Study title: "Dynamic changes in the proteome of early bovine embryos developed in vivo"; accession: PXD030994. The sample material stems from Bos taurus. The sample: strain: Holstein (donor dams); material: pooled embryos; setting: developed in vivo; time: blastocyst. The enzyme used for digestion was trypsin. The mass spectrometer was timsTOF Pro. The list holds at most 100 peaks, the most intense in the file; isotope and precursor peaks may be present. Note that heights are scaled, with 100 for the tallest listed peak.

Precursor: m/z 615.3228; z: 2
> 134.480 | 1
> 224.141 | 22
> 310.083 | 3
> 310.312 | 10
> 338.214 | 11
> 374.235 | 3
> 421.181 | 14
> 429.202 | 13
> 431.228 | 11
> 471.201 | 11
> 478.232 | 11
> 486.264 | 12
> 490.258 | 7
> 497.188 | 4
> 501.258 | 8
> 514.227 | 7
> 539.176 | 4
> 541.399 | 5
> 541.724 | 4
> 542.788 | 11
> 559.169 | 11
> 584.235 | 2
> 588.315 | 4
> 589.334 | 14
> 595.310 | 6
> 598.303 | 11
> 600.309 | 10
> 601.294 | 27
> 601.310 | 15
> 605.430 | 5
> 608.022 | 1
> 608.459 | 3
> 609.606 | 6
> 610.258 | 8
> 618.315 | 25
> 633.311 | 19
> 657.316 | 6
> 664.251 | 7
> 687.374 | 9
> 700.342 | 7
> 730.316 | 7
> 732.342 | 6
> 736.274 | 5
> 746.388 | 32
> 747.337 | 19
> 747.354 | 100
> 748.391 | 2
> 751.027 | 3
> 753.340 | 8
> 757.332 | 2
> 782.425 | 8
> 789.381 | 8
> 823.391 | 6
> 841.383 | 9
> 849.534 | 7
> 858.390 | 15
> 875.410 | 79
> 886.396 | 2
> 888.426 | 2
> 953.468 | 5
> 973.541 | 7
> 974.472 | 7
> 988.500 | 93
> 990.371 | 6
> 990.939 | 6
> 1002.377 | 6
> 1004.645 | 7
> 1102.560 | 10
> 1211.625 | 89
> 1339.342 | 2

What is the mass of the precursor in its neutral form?
That works out to 1228.631 Da: (m/z − 1.00728) × 2.

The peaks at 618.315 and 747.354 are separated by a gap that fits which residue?
Gap of 129.039 observed, consistent with residue mass 129.043 for glutamate (E).

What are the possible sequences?
QLLQEQESVR - 0.99

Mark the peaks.
490.258 = y4; 618.315 = y5; 747.354 = y6; 875.410 = y7; 988.500 = y8; 600.309 = y5-H2O; 601.294 = y5-NH3; 858.390 = y7-NH3; 429.202 = y7-H2O++; 542.788 = y9-NH3++; 224.141 = b2-H2O; 595.310 = b5-NH3

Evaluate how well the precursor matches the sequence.
Since the calculated m/z is 615.3279, the error works out to -8.2 ppm.